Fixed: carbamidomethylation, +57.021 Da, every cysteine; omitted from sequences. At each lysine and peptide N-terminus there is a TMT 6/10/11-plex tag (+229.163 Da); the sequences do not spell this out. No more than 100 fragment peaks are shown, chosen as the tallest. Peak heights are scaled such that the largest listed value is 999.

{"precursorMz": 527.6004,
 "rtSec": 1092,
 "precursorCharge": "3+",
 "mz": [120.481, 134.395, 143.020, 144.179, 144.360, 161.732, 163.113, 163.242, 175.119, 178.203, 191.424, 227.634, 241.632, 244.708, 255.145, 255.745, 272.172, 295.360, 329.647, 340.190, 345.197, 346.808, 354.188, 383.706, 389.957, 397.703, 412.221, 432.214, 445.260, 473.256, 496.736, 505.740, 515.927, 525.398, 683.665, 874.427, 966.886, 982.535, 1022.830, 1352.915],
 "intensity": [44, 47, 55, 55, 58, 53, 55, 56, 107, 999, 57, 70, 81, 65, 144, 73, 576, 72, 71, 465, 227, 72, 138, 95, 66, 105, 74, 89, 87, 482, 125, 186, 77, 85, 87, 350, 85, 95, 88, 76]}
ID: DQPHSSEVAEPR (0.99)
Formula: C63[13C]4H106N19[15N]O24 | Calculated monoisotopic mass: 1579.7793 Da | Intensity explained: 44% | Bonds covered: 7 of 11 | From protein: Consortin (Cnst, Q8CBC4) | Position in protein: 459-470 | Measured neutral mass: 1579.779 Da | Stretches of unproven order: P3-H4, S6-E7, V8-E10
Marked peaks:
ion	m/z
y2	272.172
b2	473.256
y8	874.427
b1	345.197
b7++	505.740
y2-NH3	255.145
b4++	354.188
b7-H2O++	496.736
y1	175.119
b5++	397.703
b6-H2O++	432.214
a2	445.260

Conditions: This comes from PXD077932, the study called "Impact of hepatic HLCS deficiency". The sample analysed here came from Mus musculus. Experimental condition: run type: fraction series; material: liver; genotype: Hlcs floxed; time: 24 h fasted; tmt mix: eGFP-injected control and iCre-injected Hlcs liver knockout; fraction: 22. Protein digestion was performed with trypsin. Spectra from Orbitrap Fusion Lumos, fragmentation method HCD.